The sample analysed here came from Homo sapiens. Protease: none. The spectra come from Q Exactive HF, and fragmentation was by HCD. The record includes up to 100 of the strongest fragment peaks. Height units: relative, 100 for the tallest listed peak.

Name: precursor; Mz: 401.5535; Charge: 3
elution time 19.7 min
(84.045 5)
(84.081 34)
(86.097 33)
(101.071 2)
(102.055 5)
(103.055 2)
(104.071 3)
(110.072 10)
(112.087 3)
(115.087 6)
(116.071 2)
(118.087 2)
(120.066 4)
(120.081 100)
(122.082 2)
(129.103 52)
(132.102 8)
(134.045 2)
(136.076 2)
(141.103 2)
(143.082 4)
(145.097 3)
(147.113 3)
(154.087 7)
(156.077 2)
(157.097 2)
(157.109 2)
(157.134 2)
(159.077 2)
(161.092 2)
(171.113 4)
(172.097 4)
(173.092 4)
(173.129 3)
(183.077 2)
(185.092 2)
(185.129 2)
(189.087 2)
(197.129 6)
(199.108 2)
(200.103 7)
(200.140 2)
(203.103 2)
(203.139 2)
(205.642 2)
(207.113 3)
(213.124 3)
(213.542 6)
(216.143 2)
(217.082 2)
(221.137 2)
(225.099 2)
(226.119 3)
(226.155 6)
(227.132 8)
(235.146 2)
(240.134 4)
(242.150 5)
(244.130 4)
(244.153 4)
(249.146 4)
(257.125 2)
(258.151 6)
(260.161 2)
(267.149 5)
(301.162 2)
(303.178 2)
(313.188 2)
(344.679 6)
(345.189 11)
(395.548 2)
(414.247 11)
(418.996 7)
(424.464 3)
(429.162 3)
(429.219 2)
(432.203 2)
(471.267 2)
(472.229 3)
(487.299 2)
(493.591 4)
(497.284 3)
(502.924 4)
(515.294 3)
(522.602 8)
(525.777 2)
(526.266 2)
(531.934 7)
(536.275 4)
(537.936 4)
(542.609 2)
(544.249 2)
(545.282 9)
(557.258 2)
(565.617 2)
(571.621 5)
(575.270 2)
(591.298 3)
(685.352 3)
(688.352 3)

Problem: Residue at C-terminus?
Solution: Leucine or isoleucine (L/I).

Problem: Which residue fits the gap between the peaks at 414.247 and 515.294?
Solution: Peak-to-peak difference 101.047; matches threonine (T), residue mass 101.048.

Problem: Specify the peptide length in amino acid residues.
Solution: The peptide has 10 residues.

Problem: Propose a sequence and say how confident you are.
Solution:
- REKTPSEDKL - 0.98

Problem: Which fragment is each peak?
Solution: 132.10 y1, 591.30 y5, 688.35 y6, 344.68 y6++, 414.25 b3, 515.29 b4, 258.15 b4++, 472.23 b8++, 536.28 b9++, 497.28 b4-H2O, 249.15 b4-H2O++, 487.30 a4, 395.55 prec-H2O+++, 84.05 imm E-H2O, 84.08 imm K-NH3, 86.10 imm L/I, 102.06 imm E, 112.09 imm R-NH3

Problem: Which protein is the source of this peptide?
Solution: Biorientation of chromosomes in cell division protein 1-like 1 (BOD1L1, Q8NFC6), residues 730 to 739.